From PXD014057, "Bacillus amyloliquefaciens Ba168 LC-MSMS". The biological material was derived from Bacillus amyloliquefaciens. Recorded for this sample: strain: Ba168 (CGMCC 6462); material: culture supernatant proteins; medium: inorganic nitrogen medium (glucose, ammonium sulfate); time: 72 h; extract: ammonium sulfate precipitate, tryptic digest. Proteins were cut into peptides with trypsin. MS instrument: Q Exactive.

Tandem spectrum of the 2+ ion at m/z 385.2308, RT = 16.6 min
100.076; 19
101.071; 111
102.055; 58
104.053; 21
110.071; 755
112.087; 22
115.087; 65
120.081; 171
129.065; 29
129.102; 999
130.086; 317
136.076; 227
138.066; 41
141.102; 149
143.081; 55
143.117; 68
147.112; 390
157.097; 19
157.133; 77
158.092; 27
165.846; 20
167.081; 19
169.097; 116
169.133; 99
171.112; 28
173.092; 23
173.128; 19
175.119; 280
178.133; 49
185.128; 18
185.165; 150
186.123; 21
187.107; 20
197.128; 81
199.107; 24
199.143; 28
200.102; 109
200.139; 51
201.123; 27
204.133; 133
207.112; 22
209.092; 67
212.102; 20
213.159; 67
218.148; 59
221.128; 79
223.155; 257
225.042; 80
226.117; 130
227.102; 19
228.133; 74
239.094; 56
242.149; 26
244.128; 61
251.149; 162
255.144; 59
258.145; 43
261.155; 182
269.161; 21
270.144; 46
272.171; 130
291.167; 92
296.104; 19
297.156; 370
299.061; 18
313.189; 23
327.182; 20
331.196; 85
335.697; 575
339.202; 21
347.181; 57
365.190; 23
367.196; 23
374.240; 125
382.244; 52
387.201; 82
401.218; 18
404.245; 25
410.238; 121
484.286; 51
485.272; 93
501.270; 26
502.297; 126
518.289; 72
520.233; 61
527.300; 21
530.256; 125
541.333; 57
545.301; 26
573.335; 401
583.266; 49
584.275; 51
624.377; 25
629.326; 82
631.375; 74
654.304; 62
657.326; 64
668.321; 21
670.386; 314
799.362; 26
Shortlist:
* VPAQINK, probability 0.99
Formula: C34H60N10O10
Theoretical neutral mass: 768.4494 Da
Precursor mass error: -3.0 ppm
Bond coverage: 6 of 6
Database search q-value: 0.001
Observed mass: 768.447 Da
Order not fixed by the main ion series: none
Explained peaks: Q immonium 101.071, y1-H2O 129.102, y1-NH3 130.086, y1 147.112, a2 169.133, b2 197.128, y2-NH3 244.128, y2 261.155, internal PAQ 297.156, internal AQI 313.189, y6-NH3++ 327.182, y6++ 335.697, y3 374.240, internal PAQI 410.238, y4-H2O 484.286, y4-NH3 485.272, y4 502.297, y5 573.335, y6 670.386